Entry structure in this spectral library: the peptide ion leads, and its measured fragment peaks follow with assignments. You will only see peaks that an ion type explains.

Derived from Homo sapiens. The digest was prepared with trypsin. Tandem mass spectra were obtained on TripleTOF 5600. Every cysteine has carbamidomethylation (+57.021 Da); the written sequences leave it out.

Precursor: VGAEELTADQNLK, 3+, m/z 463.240
86.096 182 (Imm-L/I) | 129.104 115 (a2) | 215.138 115 (int(LT)) | 228.136 103 (b3) | 339.169 115 (b4-H2O) |
374.243 164 (y3) | 387.152 180 (int(GAEE)) | 395.212 88 (y7(2+)) | 457.240 103 (prec-H2O(3+)) | 468.203 86 (b5-H2O) |
471.224 98 (int(DQNL)) | 484.286 82 (y4-H2O) | 485.268 182 (y4-NH3) | 486.217 253 (b5) | 502.299 249 (y4) |
571.308 115 (a6) | 599.294 99 (b6) | 599.324 133 (y5-H2O) | 600.305 82 (y5-NH3) | 617.321 298 (y5) |
635.819 267 (y12-H2O(2+)) | 670.364 86 (y6-H2O) | 682.348 189 (b7-H2O) | 688.367 1000 (y6) | 771.387 115 (b8) |
789.409 300 (y7) | 884.494 128 (y8-H2O) | 1013.508 140 (y9-H2O)
How sure: 0.99

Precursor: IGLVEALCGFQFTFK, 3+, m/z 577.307
86.099 539 (Imm-L/I) | 147.114 236 (y1) | 284.197 331 (b3) | 294.184 322 (y2) | 300.157 211 (int(VEA)) |
395.225 298 (y3) | 399.224 182 (int(GLVE)) | 517.749 387 (y8(2+)) | 555.350 149 (a6) | 565.337 114 (b6-H2O) |
583.345 576 (b6) | 665.313 137 (y11-H2O(2+)) | 670.355 418 (y5) | 800.401 182 (y6-NH3) | 817.420 228 (y6) |
874.456 1000 (y7) | 1017.456 114 (y8-NH3) | 1034.472 562 (y8) | 1147.562 139 (y9) | 1218.614 103 (y10)
How sure: 0.99